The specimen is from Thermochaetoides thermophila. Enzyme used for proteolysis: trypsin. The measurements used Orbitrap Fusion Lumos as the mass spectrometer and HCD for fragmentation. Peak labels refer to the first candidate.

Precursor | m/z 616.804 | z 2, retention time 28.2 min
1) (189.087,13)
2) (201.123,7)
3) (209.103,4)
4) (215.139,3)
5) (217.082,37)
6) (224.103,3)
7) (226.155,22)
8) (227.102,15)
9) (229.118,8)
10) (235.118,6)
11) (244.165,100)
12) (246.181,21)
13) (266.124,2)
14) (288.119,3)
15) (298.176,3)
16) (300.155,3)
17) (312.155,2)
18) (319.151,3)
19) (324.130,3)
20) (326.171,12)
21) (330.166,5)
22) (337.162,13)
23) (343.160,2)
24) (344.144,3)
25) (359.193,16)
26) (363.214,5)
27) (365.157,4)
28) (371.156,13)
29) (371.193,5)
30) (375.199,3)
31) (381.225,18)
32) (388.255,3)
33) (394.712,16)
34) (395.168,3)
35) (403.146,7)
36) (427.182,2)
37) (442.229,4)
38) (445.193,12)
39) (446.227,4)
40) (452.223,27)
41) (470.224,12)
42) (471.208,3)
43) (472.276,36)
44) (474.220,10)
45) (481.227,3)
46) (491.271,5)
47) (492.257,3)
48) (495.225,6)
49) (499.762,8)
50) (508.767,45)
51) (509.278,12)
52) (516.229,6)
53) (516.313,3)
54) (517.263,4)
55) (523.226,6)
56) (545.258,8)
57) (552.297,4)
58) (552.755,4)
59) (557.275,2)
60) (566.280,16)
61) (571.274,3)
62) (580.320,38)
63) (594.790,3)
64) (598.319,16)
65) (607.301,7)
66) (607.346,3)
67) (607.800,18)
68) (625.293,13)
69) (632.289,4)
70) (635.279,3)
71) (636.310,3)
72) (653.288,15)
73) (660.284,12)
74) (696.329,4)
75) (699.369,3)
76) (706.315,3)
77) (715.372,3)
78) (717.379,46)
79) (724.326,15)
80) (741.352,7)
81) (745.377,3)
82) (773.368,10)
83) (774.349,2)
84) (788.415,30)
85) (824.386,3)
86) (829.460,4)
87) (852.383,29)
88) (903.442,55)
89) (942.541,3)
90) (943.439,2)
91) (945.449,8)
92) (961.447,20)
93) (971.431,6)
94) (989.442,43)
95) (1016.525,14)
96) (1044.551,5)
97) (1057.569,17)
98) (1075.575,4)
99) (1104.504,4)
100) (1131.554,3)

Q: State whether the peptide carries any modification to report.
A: Modifications to report: none.

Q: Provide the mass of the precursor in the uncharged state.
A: In daltons, 1231.593, from (m/z − 1.00728) × 2.

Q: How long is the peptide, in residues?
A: It has 11 residues.

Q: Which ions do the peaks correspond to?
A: 244.165 y_2+ +PK, 381.225 y_3+ +H, 509.278 y_4+ +Q, 580.320 y_5+ +A, 717.379 y_6+ +H, 359.193 y_6++, 788.415 y_7+ +A, 394.712 y_7++, 903.442 y_8+ +D, 452.223 y_8++, 1016.525 y_9+ +I, 508.767 y_9++, 1131.554 y_10+ +D, 566.280 y_10++, 217.082 b_2+ +TD, 330.166 b_3+ +I, 445.193 b_4+ +D, 516.229 b_5+ +A, 653.288 b_6+ +H, 724.326 b_7+ +A, 852.383 b_8+ +Q, 989.442 b_9+ +H, 495.225 b_9++, 226.155 y_2-H2O+, 363.214 y_3-H2O+, 491.271 y_4-H2O+, 492.257 y_4-NH3+, 499.762 y_9-H2O++, 557.275 y_10-H2O++, 312.155 b_3-H2O+, 427.182 b_4-H2O+, 635.279 b_6-H2O+, 706.315 b_7-H2O+, 971.431 b_9-H2O+, 189.087 a_2+, 625.293 a_6+, 696.329 a_7+, 824.386 a_8+, 961.447 a_9+, 607.800 parent-H2O++, 201.123 internal-DI-CO, 209.103 internal-AH, 229.118 internal-DI, 235.118 internal-HP, 266.124 internal-QH, 300.155 internal-IDA, 324.130 internal-DAH, 337.162 internal-HAQ, 344.144 internal-DID, 395.168 internal-DAHA, 474.220 internal-HAQH

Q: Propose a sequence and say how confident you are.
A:
  TDIDAHAQHPK (prob. 0.99)